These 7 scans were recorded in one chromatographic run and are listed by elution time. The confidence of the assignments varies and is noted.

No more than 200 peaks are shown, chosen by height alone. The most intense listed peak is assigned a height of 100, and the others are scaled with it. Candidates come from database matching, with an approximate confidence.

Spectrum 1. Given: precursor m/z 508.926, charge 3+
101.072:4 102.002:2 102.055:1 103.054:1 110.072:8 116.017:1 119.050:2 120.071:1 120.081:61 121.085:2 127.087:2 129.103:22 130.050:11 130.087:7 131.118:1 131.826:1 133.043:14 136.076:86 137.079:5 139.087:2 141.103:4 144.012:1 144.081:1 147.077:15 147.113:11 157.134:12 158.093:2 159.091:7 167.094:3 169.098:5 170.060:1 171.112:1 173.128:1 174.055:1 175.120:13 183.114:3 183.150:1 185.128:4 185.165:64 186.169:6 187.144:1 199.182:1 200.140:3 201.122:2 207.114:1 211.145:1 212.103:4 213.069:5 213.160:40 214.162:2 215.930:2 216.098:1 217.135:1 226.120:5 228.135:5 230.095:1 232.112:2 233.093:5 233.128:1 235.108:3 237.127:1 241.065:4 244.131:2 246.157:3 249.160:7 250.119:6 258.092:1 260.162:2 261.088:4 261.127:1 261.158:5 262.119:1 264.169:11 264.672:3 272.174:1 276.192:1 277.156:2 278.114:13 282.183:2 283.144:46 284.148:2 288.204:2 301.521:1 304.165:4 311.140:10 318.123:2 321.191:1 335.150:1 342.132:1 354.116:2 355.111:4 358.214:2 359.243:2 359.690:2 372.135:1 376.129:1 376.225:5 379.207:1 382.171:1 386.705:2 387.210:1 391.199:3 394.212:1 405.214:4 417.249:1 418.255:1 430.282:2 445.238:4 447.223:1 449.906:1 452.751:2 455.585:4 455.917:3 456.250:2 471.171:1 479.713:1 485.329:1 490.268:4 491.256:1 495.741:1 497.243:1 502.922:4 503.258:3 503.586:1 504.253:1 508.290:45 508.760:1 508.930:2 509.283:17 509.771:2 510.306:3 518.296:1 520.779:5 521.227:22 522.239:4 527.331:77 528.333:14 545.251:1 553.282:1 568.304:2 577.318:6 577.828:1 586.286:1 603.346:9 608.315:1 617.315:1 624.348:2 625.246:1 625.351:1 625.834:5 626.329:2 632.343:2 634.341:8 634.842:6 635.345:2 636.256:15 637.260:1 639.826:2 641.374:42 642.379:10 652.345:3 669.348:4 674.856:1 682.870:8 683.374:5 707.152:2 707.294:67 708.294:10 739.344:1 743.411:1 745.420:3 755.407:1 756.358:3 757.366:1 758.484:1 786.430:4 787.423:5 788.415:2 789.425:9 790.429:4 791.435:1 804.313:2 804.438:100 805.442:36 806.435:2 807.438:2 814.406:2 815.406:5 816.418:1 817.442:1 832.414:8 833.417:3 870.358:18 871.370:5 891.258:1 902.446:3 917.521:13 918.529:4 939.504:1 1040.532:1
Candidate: C(cam)PNLTH(cam)LNLSGNK 40%; or none of these 60%
Observed mass: 1523.756 Da
Peak annotations: 110.07 is imm. H, 129.10 is y1-18, 130.09 is y1-17, 133.04 is a1, 147.11 is y1, 230.10 is a2, 244.13 is y2-17, 258.09 is b2, 261.16 is y2, 354.12 is b3-18, 355.11 is b3-17, 372.14 is b3, 382.17 is b6-17(2+), 405.21 is y4, 447.22 is b7(2+), 455.59 is y12(3+), 455.92 is y12(3+) isotope, 456.25 is y12(3+) 2nd isotope, 502.92 is precursor-18(3+), 503.26 is precursor-18(3+) isotope, 518.30 is y5, 520.78 is y9(2+), 568.30 is y10-18(2+), 577.32 is y10(2+), 625.83 is y11-17(2+), 632.34 is y6, 634.34 is y11(2+), 634.84 is y11(2+) isotope, 635.35 is y11(2+) 2nd isotope, 682.87 is y12(2+), 683.37 is y12(2+) isotope, 745.42 is y7, 939.50 is y8, 1040.53 is y9

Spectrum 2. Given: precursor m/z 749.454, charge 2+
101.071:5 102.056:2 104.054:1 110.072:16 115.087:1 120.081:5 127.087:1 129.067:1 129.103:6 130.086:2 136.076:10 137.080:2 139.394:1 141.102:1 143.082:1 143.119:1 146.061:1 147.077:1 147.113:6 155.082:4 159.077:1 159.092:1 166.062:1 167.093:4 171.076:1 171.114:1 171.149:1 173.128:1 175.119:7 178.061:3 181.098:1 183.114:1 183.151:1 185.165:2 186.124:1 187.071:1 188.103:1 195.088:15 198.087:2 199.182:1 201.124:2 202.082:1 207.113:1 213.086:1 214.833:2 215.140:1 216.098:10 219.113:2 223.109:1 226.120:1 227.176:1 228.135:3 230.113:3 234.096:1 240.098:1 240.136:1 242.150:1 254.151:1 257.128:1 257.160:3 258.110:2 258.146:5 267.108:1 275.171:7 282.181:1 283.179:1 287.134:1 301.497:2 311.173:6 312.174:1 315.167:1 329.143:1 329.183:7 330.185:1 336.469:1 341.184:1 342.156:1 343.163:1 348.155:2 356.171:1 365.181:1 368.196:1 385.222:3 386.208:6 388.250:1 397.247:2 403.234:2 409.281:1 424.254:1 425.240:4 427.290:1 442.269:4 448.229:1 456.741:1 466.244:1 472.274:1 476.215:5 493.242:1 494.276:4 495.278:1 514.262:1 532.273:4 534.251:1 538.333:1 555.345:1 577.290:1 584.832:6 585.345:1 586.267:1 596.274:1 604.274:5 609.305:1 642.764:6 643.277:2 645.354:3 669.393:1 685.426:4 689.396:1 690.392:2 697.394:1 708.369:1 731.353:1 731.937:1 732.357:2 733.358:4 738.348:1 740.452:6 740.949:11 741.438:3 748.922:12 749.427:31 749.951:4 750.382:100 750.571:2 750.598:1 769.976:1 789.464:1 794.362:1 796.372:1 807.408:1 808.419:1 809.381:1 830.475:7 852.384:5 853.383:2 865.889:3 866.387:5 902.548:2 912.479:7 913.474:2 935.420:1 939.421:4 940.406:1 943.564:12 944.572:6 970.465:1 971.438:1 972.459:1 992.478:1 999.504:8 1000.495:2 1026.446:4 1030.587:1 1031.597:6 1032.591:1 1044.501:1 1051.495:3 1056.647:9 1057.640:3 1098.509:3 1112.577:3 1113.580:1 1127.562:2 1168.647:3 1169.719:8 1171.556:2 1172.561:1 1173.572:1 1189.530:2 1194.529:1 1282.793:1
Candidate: QSILILK(cam)EQIQK 75%; or none of these 25%
Observed mass: 1496.893 Da
Peak annotations: 101.07 is a1, 102.06 is imm. E, 129.10 is y1-18, 130.09 is y1-17, 147.11 is y1, 188.10 is a2, 198.09 is b2-18, 216.10 is b2, 257.16 is y2-18, 258.15 is y2-17, 275.17 is y2, 311.17 is b3-18, 312.17 is b3-18 isotope, 329.18 is b3, 330.19 is b3 isotope, 388.25 is y3, 424.25 is b4-18, 425.24 is b4-17, 427.29 is internal SILI, 442.27 is b4, 472.27 is y7(2+), 538.33 is b5-17, 555.35 is b5, 645.35 is y5, 685.43 is y11(2+), 740.45 is precursor-18(2+), 740.95 is precursor-17(2+), 830.48 is y6, 943.56 is y7, 944.57 is y7 isotope, 1056.65 is y8, 1169.72 is y9, 1282.79 is y10

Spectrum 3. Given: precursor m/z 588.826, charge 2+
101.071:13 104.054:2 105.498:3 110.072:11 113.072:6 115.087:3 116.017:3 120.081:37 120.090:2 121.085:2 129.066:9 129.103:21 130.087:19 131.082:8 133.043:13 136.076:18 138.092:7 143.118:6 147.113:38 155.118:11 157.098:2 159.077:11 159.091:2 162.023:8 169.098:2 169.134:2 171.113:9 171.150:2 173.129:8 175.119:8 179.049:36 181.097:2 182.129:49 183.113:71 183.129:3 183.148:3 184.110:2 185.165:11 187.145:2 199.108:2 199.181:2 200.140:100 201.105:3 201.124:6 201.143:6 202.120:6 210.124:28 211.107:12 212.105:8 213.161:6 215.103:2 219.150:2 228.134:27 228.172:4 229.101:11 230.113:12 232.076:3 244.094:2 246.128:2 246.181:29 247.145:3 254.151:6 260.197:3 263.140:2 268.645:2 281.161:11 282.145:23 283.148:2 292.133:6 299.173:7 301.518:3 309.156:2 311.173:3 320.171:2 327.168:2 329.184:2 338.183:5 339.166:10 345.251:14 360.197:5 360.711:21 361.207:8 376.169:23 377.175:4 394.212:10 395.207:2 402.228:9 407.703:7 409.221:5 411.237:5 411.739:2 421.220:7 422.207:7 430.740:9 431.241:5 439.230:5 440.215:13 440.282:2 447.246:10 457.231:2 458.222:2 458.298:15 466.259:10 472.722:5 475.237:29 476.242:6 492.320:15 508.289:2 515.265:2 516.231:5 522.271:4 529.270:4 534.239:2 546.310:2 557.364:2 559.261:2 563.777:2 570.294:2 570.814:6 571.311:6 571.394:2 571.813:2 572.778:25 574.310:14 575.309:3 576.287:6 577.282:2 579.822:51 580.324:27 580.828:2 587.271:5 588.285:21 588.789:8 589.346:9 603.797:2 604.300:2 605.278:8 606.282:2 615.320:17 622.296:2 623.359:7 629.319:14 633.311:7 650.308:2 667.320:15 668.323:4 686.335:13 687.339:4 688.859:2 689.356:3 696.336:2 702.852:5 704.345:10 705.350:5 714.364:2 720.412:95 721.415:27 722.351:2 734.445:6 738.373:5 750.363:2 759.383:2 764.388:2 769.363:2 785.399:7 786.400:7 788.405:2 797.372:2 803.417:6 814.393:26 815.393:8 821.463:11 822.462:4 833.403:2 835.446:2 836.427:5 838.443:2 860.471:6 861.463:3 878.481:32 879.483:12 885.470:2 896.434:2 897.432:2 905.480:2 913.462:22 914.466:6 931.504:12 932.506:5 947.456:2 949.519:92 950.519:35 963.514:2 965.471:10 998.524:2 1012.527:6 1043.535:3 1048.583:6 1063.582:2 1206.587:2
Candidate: QVAGTPMFVVK 99%
Calculated monoisotopic mass: 1175.6373 Da; Explained intensity: 62%; Observed mass: 1175.637 Da
Peak annotations: 101.07 is a1, 104.05 is imm. M, 120.08 is imm. F, 121.09 is imm. F isotope, 129.07 is internal AG, 129.10 is y1-18, 130.09 is y1-17, 131.08 is internal GT-28, 143.12 is internal VA-28, 147.11 is y1, 159.08 is internal GT, 171.11 is internal VA, 181.10 is internal TP-18, 199.11 is internal TP, 200.14 is a2, 201.11 is internal PM-28, 201.14 is a2 isotope, 210.12 is b2-18, 211.11 is b2-17, 212.11 is internal AGT-18, 219.15 is internal FV-28, 228.13 is b2, 228.17 is y2-18, 229.10 is internal PM, 230.11 is internal AGT, 246.18 is y2, 247.15 is internal FV, 281.16 is b3-18, 282.15 is b3-17, 283.15 is b3-17 isotope, 299.17 is b3, 327.17 is internal AGTP, 329.18 is internal VAGT, 338.18 is b4-18, 339.17 is b4-17, 345.25 is y3, 360.71 is y6(2+), 376.17 is internal PMF, 377.18 is internal PMF isotope, 402.23 is y7-18(2+), 411.24 is y7(2+), 411.74 is y7(2+) isotope, 430.74 is y8-18(2+), 431.24 is y8-18(2+) isotope, 439.23 is b5-18, 440.22 is b5-17, 466.26 is y9-18(2+), 475.24 is internal PMFV, 476.24 is internal PMFV isotope, 492.32 is y4, 574.31 is internal PMFVV, 575.31 is internal PMFVV isotope, 579.82 is precursor-18(2+), 580.32 is precursor-18(2+) isotope, 580.83 is precursor-18(2+) 2nd isotope, 623.36 is y5, 667.32 is b7-18, 668.32 is b7-18 isotope, 720.41 is y6, 721.42 is y6 isotope, 814.39 is b8-18, 815.39 is b8-18 isotope, 821.46 is y7, 822.46 is y7 isotope, 860.47 is y8-18, 861.46 is y8-17, 878.48 is y8, 879.48 is y8 isotope, 913.46 is b9-18, 914.47 is b9-18 isotope, 931.50 is y9-18, 932.51 is y9-18 isotope, 949.52 is y9, 950.52 is y9 isotope, 1012.53 is b10-18, 1048.58 is y10

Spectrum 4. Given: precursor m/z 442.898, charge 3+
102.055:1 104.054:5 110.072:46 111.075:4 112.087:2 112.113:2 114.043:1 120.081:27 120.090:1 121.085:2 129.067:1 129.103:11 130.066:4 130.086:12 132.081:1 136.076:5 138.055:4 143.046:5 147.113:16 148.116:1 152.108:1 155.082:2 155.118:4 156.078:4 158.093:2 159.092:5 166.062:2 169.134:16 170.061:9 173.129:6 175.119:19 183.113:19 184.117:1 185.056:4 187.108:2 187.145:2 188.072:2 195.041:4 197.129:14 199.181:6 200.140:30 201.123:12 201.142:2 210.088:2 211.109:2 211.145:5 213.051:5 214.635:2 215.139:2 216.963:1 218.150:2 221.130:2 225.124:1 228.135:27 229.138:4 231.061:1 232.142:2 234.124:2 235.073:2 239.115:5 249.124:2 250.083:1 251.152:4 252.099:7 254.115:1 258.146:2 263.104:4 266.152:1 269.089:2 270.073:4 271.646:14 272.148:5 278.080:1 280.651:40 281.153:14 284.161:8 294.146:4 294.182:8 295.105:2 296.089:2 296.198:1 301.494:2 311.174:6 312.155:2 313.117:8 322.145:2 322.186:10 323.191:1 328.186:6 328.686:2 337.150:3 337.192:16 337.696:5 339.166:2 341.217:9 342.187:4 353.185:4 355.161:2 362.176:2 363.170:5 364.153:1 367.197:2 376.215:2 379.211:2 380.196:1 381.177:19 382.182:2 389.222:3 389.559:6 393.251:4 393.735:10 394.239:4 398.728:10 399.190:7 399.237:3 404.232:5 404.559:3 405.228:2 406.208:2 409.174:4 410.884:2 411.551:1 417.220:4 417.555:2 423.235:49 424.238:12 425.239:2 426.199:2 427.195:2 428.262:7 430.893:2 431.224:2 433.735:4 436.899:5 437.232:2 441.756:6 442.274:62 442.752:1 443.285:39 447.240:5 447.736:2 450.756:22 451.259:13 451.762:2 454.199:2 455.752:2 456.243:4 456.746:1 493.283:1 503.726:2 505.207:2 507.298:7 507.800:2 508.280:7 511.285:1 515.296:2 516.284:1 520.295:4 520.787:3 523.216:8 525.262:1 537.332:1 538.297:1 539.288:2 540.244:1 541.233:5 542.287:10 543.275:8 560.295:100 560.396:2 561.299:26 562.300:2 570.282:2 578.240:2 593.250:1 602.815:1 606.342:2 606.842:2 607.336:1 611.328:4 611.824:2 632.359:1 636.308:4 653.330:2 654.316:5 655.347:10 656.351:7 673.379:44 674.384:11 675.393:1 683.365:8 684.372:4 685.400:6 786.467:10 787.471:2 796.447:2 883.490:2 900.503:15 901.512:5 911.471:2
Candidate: DN(-nh3)TINLIHTFR 75%; or none of these 25%
Observed mass: 1325.672 Da
Peak annotations: 110.07 is imm. H, 111.08 is imm. H isotope, 112.09 is imm. R-17, 120.08 is imm. F, 121.09 is imm. F isotope, 158.09 is y1-17, 175.12 is y1, 185.06 is a2, 187.15 is internal TI-28, 195.04 is b2-18, 197.13 is internal TI-18, 200.14 is internal IN-28, 201.14 is internal IN-28 isotope, 213.05 is b2, 215.14 is internal TI, 221.13 is internal TF-28, 228.14 is internal IN, 229.14 is internal IN isotope, 239.12 is internal HT, 249.12 is internal TF, 251.15 is internal IH, 271.65 is y4-18(2+), 272.15 is y4-18(2+) isotope, 280.65 is y4(2+), 281.15 is y4(2+) isotope, 294.15 is internal N(-nh3)TI-18, 296.09 is b3-18, 312.16 is internal N(-nh3)TI, 322.19 is y2, 323.19 is y2 isotope, 328.19 is y5-18(2+), 328.69 is y5-18(2+) isotope, 337.19 is y5(2+), 337.70 is y5(2+) isotope, 341.22 is internal INL, 393.74 is y6(2+), 394.24 is y6(2+) isotope, 404.56 is y10(3+), 405.23 is y3-18, 406.21 is y3-17, 409.17 is b4-18, 423.24 is y3, 424.24 is y3 isotope, 425.24 is y3 2nd isotope, 426.20 is internal N(-nh3)TIN, 436.90 is precursor-18(3+), 437.23 is precursor-18(3+) isotope, 450.76 is y7(2+), 451.26 is y7(2+) isotope, 451.76 is y7(2+) 2nd isotope, 507.30 is y8(2+), 507.80 is y8(2+) isotope, 523.22 is b5-18, 541.23 is b5, 542.29 is y4-18, 560.30 is y4, 561.30 is y4 isotope, 562.30 is y4 2nd isotope, 654.32 is b6, 673.38 is y5, 674.38 is y5 isotope, 675.39 is y5 2nd isotope, 786.47 is y6, 787.47 is y6 isotope, 883.49 is y7-17, 900.50 is y7, 901.51 is y7 isotope

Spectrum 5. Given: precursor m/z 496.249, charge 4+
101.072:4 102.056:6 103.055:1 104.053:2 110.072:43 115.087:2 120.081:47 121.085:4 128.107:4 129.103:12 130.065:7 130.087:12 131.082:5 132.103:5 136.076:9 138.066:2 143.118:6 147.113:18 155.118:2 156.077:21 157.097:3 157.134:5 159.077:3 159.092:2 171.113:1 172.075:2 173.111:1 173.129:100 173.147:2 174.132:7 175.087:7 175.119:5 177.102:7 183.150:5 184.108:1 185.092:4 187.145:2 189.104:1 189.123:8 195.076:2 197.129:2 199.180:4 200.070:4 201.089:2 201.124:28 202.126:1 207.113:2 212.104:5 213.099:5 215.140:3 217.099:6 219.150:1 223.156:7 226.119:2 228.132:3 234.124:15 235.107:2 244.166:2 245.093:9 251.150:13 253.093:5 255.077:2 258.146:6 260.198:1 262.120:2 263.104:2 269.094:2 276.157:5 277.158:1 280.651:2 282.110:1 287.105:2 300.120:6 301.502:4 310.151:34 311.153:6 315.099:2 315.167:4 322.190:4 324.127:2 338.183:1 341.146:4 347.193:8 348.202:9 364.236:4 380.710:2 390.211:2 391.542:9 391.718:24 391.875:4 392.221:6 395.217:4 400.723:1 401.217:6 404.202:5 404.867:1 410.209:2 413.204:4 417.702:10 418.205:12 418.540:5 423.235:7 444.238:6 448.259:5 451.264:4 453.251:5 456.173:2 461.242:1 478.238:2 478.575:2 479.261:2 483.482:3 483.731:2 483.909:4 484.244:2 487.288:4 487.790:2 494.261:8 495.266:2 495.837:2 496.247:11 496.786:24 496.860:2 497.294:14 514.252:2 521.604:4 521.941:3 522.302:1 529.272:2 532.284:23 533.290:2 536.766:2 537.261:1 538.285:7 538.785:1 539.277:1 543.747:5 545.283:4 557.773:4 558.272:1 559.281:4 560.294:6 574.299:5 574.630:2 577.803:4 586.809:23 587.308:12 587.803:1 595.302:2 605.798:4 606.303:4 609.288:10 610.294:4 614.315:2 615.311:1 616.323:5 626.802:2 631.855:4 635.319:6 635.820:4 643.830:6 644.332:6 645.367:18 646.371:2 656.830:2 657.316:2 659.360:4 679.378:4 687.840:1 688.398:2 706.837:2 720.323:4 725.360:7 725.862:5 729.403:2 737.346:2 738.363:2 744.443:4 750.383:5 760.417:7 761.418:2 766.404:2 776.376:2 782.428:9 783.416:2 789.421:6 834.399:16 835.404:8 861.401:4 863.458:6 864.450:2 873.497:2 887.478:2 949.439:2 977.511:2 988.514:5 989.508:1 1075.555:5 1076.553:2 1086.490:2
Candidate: NFSAIHLIHDPQDFAEK 99%
Calculated monoisotopic mass: 1980.9694 Da; Explained intensity: 28%; Observed mass: 1980.967 Da
Peak annotations: 101.07 is imm. Q, 102.06 is imm. E, 110.07 is imm. H, 120.08 is imm. F, 121.09 is imm. F isotope, 129.10 is y1-18, 130.09 is y1-17, 147.11 is y1, 234.12 is a2, 245.09 is b2-17, 258.15 is y2-18, 262.12 is b2, 276.16 is y2, 277.16 is y2 isotope, 322.19 is internal AIH, 341.15 is internal DPQ, 347.19 is y3, 364.24 is internal IHL, 417.70 is y7(2+), 456.17 is internal DPQD, 479.26 is internal LIHD, 483.91 is y12(3+), 484.24 is y12(3+) isotope, 494.26 is y4, 495.27 is y4 isotope, 496.25 is precursor(4+), 521.60 is y13(3+), 521.94 is y13(3+) isotope, 543.75 is y9(2+), 545.28 is y14(3+), 574.30 is y15(3+), 574.63 is y15(3+) isotope, 609.29 is y5, 610.29 is y5 isotope, 614.32 is b11-18(2+), 656.83 is y11(2+), 720.32 is y6-17, 725.36 is y12(2+), 725.86 is y12(2+) isotope, 737.35 is y6, 783.42 is b7, 834.40 is y7, 835.40 is y7 isotope, 1086.49 is y9

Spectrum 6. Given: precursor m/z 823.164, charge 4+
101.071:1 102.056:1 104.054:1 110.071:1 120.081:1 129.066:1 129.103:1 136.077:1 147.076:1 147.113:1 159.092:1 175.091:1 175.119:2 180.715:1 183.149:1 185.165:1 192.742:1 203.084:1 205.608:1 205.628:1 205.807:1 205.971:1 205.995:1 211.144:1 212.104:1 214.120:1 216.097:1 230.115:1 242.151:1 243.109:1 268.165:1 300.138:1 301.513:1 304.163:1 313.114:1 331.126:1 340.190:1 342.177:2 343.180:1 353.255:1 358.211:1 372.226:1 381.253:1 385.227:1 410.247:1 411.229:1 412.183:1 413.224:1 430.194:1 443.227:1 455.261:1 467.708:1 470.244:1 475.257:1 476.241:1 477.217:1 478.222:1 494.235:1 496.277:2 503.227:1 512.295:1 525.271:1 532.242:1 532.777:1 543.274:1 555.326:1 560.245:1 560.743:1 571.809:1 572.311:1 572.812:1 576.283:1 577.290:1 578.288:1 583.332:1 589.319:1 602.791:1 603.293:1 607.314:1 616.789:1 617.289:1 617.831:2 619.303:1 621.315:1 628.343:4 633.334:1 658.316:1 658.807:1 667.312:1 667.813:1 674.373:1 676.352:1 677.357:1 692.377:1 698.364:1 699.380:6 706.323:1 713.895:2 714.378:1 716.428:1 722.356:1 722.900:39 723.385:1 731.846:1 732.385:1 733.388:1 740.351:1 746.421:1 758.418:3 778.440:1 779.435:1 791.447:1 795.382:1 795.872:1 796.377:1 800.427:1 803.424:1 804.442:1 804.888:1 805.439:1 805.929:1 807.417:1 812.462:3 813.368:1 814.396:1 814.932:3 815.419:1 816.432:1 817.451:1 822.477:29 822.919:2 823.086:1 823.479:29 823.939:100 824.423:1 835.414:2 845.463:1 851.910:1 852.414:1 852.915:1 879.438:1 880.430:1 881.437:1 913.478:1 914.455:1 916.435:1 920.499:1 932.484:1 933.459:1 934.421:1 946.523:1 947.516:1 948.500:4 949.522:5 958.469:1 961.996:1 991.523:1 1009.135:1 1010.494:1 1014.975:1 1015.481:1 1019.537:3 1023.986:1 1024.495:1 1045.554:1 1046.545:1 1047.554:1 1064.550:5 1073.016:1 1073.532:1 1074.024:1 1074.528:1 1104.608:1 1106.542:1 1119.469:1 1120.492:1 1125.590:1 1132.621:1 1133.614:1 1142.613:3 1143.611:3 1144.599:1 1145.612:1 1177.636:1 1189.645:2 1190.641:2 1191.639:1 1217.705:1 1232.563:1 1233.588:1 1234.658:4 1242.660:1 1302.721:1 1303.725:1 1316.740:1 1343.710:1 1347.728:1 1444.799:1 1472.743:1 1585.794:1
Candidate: HTHVQDSEAGGITQQIGATNVPLEAINEQTK picked at isotope +3 50%; or HTHVQDSEAGGITQQIGATN(deam)VPLEAINEQTK picked at isotope +2 20%; or HTHVQDSEAGGITQ(deam)QIGATNVPLEAINEQTK picked at isotope +2 10%; or HTHVQDSEAGGITQQ(deam)IGATNVPLEAINEQTK picked at isotope +2 10%
Observed mass: 3288.627 Da (M+3 peak)
Peak annotations (best match): 101.07 is imm. Q, 102.06 is imm. E, 110.07 is imm. H, 129.10 is y1-18, 147.11 is y1, 358.21 is y3-18, 467.71 is b8(2+), 503.23 is b9(2+), 560.25 is b11(2+), 560.74 is b11(2+) isotope, 571.81 is y10(2+), 572.31 is y10(2+) isotope, 572.81 is y10(2+) 2nd isotope, 603.29 is b5, 616.79 is b12(2+), 617.29 is b12(2+) isotope, 619.30 is y5, 658.32 is b13-18(2+), 658.81 is b13-17(2+), 667.31 is b13(2+), 667.81 is b13(2+) isotope, 714.38 is y6-18, 732.39 is y6, 733.39 is y6 isotope, 795.38 is b15(2+), 803.42 is y7, 851.91 is b16(2+), 852.41 is b25(3+), 880.43 is b17(2+), 913.48 is y17(2+), 914.46 is y8-18, 932.48 is y8, 1014.98 is b20-17(2+), 1015.48 is b20-17(2+) isotope, 1019.54 is y19-17(2+), 1045.55 is y9, 1073.02 is b21(2+), 1119.47 is b11, 1125.59 is y10-17, 1142.61 is y10, 1143.61 is y10 isotope, 1232.56 is b12, 1233.59 is b24-18(2+)

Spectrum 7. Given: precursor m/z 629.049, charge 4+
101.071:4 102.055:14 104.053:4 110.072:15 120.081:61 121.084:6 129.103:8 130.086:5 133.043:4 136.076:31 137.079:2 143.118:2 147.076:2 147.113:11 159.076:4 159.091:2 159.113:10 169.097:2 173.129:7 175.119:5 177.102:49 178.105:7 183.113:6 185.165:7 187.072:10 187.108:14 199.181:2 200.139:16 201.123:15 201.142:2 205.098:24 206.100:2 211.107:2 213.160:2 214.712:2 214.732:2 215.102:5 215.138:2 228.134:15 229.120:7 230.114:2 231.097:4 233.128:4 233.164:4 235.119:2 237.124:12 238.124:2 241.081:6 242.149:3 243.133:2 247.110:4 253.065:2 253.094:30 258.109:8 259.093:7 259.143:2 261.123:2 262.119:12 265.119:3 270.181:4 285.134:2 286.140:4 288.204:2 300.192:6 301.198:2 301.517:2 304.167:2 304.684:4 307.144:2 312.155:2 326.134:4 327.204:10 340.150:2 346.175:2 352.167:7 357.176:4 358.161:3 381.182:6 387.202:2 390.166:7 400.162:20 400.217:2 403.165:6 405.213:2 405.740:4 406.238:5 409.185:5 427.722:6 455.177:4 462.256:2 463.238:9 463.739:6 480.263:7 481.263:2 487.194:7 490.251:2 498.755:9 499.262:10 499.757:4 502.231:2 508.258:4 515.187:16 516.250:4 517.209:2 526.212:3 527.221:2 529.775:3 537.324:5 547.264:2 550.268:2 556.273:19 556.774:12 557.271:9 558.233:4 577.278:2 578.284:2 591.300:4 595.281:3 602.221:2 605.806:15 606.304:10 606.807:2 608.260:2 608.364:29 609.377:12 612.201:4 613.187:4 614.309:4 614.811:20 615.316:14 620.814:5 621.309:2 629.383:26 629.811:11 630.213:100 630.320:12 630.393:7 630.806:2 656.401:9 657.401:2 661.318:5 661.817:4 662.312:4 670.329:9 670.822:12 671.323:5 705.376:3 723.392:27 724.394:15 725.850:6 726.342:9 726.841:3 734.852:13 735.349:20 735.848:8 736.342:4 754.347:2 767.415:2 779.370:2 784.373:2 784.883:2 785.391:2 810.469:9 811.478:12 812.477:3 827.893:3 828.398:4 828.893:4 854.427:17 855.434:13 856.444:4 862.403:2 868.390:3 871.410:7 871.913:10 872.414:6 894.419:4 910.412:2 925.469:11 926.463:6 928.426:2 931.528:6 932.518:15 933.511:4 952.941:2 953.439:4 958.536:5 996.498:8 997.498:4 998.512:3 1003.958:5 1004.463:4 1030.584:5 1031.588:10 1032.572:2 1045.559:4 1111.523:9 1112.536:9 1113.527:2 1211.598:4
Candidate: GFGFVTYSSVEEVDAAMN(deam)ARPHK 99%
Calculated monoisotopic mass: 2512.1693 Da; Explained intensity: 55%; Observed mass: 2512.167 Da
Peak annotations: 102.06 is imm. E, 104.05 is imm. M, 110.07 is imm. H, 120.08 is imm. F, 121.08 is imm. F isotope, 129.10 is y1-18, 130.09 is y1-17, 136.08 is imm. Y, 137.08 is imm. Y isotope, 147.11 is y1, 159.08 is internal DA-28, 159.11 is internal SV-28, 169.10 is internal SV-18, 173.13 is internal VT-28, 177.10 is a2, 178.11 is a2 isotope, 183.11 is internal VT-18, 187.07 is internal DA, 187.11 is internal SV, 201.12 is internal VT, 205.10 is b2, 206.10 is b2 isotope, 211.11 is internal VE-18, 215.10 is internal VD, 229.12 is internal VE, 231.10 is internal EE-28, 235.12 is internal PH, 237.12 is internal TY-28, 241.08 is internal EE-18, 247.11 is internal TY-18, 258.11 is internal DAA, 259.09 is internal EE, 262.12 is b3, 265.12 is internal TY, 286.14 is internal VDA, 304.17 is internal GFV, 304.68 is y5(2+), 340.15 is internal VEE-18, 352.17 is internal FGF, 357.18 is internal VDAA, 358.16 is internal VEE, 405.21 is internal GFVT, 409.19 is b4, 427.72 is y7(2+), 462.26 is internal ARPH, 463.24 is y8(2+), 463.74 is y8(2+) isotope, 480.26 is a5, 481.26 is a5 isotope, 490.25 is b5-18, 498.76 is y9(2+), 499.26 is y9(2+) isotope, 508.26 is b5, 537.32 is y4, 547.26 is y10-18(2+), 556.27 is y10(2+), 556.77 is y10(2+) isotope, 557.27 is y10(2+) 2nd isotope, 591.30 is b6-18, 605.81 is y11(2+), 606.30 is y11(2+) isotope, 606.81 is y11(2+) 2nd isotope, 608.36 is y5, 661.32 is y12-18(2+), 661.82 is y12-18(2+) isotope, 670.33 is y12(2+), 723.39 is y6, 724.39 is y6 isotope, 725.85 is y13-18(2+), 726.34 is y13-17(2+), 726.84 is y13-17(2+) isotope, 734.85 is y13(2+), 735.35 is y13(2+) isotope, 735.85 is y13(2+) 2nd isotope, 754.35 is b7-18, 784.37 is y14(2+), 827.89 is y15(2+), 828.40 is y15(2+) isotope, 828.89 is y15(2+) 2nd isotope, 854.43 is y7, 855.43 is y7 isotope, 856.44 is y7 2nd isotope, 862.40 is y16-18(2+), 871.41 is y16(2+), 871.91 is y16(2+) isotope, 872.41 is y16(2+) 2nd isotope, 925.47 is y8, 928.43 is b9-18, 952.94 is y17(2+), 996.50 is y9, 997.50 is y9 isotope, 1111.52 is y10

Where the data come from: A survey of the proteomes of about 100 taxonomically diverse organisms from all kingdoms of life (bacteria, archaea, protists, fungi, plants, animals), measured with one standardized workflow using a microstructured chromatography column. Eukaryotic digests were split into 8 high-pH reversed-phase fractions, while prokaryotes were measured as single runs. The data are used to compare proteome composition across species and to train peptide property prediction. The sample: organism: Gallus gallus; fraction: high-pH fraction 7. For digestion, trypsin was used. Tandem mass spectra were obtained on Q Exactive by means of HCD fragmentation.